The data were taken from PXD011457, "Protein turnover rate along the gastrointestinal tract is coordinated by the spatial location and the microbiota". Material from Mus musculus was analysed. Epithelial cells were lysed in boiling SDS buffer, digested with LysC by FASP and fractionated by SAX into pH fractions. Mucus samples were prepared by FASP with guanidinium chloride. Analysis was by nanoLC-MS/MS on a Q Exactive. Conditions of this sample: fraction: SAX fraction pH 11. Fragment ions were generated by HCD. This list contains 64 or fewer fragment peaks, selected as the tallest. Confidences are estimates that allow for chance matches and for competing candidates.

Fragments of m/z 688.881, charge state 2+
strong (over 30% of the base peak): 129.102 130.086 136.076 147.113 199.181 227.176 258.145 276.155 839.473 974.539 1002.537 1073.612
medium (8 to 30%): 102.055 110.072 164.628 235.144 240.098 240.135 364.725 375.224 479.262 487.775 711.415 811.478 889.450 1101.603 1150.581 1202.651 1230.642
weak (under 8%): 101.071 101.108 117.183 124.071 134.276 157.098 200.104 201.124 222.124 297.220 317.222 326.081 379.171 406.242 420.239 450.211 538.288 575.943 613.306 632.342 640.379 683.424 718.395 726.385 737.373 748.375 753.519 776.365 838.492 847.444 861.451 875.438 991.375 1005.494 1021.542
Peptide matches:
#1 LLEQRAQYVEK, 0.99
Molecular formula: C61H101N17O19
Calculated monoisotopic mass: 1375.7460 Da
Share of listed intensity explained: 80%
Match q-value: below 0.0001
Organism: Mus musculus
Neutral mass: 1375.747 Da
Peak assignments: y1-H2O at 129.102, y2-H2O at 258.145, y1 at 147.113, a2 at 199.181, y1-NH3 at 130.086, b8 at 1002.537, b7 at 839.473, imm. Y at 136.076, a8 at 974.539, a9 at 1073.612, y2 at 276.155, b2 at 227.176, b9 at 1101.603, imm. E at 102.055, a10 at 1202.651, a7 at 811.478, y9 at 1150.581, y3 at 375.224, b6 at 711.415, b10 at 1230.642, b5 at 640.379, y8 at 1021.542, y4 at 538.288, y10²⁺ at 632.342, b7²⁺ at 420.239, internal-AQ at 200.104, imm. K at 101.108, a6 at 683.424, imm. Q at 101.071